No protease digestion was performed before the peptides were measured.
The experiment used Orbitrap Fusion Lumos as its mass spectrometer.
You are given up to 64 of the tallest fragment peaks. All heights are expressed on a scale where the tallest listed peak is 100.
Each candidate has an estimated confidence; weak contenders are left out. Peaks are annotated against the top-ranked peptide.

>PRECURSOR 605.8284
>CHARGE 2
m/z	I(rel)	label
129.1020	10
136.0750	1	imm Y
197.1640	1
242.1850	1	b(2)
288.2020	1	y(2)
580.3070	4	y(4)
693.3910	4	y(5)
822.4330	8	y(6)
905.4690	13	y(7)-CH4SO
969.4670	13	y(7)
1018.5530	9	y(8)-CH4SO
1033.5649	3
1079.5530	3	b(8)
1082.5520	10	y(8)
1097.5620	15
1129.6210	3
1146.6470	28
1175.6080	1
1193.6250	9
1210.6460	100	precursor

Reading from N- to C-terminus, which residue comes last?
Leucine or isoleucine, symbol L/I.

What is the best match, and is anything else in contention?
1. KLM(+15.99)ELYERL - 0.99

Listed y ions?
y2, y4, y5, y6, y7 and y8.

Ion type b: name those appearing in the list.
b2 and b8.

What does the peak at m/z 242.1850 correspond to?
m/z 242.1850 is assigned as b(2), that is, the first 2 residues (KL), charge 1+.

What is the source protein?
ATP-binding cassette sub-family F member 2 (ABCF2, Q9UG63, Homo sapiens), residues 188 to 196.